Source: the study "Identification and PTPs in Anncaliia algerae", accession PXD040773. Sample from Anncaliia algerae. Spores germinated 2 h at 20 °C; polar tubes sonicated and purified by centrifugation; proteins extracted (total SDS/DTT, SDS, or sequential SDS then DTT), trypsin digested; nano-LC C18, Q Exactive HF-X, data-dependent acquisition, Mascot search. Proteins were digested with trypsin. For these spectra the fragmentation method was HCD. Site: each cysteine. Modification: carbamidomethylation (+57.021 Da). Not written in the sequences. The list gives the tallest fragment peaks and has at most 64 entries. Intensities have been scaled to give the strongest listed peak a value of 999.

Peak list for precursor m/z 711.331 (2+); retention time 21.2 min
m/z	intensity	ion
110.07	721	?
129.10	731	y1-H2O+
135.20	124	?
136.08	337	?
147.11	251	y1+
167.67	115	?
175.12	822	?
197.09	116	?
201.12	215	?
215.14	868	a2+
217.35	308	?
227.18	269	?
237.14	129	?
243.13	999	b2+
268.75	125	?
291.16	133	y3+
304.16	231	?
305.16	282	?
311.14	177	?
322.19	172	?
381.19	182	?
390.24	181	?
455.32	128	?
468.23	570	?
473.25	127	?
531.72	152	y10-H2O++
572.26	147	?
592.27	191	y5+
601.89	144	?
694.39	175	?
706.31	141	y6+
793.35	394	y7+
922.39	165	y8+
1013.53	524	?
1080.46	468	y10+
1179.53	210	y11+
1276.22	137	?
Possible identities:
1. LEVGTESNWDGSK [near certain, 99%]
Modified residues: none | Molecular formula: C60H92N16O24 | Theoretical neutral mass: 1420.6470 Da | Cleavages seen: 8 of 12 | Protein: Hydroxymethylglutaryl-CoA synthase (H312_00316, A0A059F4S5)